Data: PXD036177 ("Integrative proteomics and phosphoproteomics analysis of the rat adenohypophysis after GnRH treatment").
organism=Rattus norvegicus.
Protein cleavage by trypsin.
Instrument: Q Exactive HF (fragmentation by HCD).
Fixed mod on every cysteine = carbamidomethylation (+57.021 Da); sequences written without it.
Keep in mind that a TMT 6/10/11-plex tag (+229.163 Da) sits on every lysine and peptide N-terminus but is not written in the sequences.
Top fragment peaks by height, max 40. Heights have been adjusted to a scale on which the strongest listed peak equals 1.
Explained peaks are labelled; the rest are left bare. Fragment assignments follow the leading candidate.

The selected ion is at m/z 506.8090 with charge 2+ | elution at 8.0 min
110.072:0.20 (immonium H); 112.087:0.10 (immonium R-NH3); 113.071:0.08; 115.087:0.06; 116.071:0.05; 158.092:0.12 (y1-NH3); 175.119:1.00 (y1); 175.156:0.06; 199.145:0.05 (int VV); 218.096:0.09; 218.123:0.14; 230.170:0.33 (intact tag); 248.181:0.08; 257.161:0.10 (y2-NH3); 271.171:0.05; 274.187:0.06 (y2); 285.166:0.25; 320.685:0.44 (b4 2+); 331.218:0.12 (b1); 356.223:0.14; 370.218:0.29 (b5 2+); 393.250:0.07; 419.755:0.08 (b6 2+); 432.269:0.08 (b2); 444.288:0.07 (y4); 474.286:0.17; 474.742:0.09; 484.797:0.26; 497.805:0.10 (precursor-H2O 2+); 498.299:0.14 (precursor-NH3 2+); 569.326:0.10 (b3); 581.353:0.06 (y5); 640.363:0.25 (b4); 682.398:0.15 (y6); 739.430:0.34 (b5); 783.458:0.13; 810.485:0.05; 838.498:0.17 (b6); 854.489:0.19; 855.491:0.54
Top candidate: TTHAVVR (prob. 99%)
Modified residues: only the fixed ones; Mass error: +0.6 ppm; Matched intensity: 63%; Cleavages seen: 6 of 6; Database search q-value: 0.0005; Protein match: Adenosine deaminase (Ada, Q920P6); Taxon: Rattus norvegicus; Neutral mass: 1011.603 Da